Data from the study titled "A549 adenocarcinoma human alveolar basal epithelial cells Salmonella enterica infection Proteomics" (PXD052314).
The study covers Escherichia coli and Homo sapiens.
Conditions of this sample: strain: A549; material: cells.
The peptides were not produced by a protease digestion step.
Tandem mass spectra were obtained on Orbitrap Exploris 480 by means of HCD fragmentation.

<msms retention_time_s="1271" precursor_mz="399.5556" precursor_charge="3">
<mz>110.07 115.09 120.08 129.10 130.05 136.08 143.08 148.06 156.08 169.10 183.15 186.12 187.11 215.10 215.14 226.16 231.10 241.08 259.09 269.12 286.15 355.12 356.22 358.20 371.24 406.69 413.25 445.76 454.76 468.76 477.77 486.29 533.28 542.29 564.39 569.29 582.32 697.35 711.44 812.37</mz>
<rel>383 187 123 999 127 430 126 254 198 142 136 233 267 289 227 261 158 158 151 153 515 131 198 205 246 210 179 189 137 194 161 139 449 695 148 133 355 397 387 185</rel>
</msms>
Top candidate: LEENPKKPIE
ID confidence: confident
Close rivals: nothing close
Calculated monoisotopic mass: 1195.6449 Da
Mass error: +0.1 ppm
Protein: Phosducin-like protein 3 (PDCL3, Q9H2J4)
Residues: 208-217
Taxon: Homo sapiens
Neutral mass: 1195.645 Da
Residues the ladder does not order: P5-K6
What each peak is: y(9)^2 = 542.29, y(9)-H2O^2 = 533.28, y(6) = 711.44, y(1) = 148.06, a(2) = 215.14, y(3) = 358.20, y(6)^2 = 356.22, b(8)^2 = 468.76, y(7)^2 = 413.25, y(8)^2 = 477.77, y(4) = 486.29, y(1)-H2O = 130.05